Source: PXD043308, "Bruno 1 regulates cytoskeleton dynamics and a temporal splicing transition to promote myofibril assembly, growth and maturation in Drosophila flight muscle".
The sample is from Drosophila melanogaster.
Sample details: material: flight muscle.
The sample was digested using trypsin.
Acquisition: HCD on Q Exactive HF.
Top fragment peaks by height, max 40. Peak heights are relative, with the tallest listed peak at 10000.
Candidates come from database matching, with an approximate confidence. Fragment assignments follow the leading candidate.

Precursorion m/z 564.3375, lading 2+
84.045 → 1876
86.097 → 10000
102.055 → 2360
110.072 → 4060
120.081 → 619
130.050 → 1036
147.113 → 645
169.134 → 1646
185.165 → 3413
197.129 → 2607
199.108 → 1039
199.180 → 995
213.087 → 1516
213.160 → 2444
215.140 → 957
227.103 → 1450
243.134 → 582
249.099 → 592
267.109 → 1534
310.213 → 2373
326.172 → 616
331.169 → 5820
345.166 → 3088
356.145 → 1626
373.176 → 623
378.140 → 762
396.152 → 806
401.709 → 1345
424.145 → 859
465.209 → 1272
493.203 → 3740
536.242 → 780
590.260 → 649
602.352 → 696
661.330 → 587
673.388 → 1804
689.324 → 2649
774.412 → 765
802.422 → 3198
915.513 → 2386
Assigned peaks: 86.097 (immonium L/I), 185.165 (a2), 213.160 (b2), 915.513 (y9), 102.055 (immonium E), 84.045 (immonium E-18), 673.388 (y7), 602.352 (y6), 147.113 (y1)
Putative peptide: VLLEAGEGLVK
Confidence in the match: very high
Modified residues: none
Molecular formula: C51H90N12O16
Calculated monoisotopic mass: 1126.6598 Da
Share of listed intensity explained: 34%
Bond coverage: 4 of 10
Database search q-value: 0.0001